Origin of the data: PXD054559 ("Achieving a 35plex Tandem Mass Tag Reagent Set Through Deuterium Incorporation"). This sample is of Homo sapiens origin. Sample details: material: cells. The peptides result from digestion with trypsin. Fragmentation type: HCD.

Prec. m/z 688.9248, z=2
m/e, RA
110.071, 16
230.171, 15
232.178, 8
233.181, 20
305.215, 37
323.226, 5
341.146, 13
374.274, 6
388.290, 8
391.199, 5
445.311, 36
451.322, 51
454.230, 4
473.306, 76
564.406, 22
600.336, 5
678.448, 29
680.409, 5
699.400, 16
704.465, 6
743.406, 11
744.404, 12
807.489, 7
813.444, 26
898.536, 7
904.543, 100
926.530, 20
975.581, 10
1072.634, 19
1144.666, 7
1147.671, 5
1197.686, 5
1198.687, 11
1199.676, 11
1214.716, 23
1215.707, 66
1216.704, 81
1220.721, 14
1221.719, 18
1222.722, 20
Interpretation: [+304.2071]-PAPENLK[+304.2071]
How sure: probable, 85%
Could also be: [+304.2071]-PAPENIK[+304.2071] (outside chance, 10%)
These differ only by I and L, which have the same mass.
Modified residues: a TMTpro tag on the N-terminus and a TMTpro tag on K7
Residues whose order the peaks leave open: none
Identified fragments, taking the likeliest candidate: cleaved tag = 305.215 | internal PEN = 341.146 | a(1) = 374.274 | a(2) = 445.311 | y(1) = 451.322 | internal PENL = 454.230 | b(2) = 473.306 | y(2) = 564.406 | y(3) = 678.448 | p-NH3^2 = 680.409 | b(4) = 699.400 | y(4) = 807.489 | b(5) = 813.444 | a(6) = 898.536 | y(5) = 904.543 | b(6) = 926.530 | y(6) = 975.581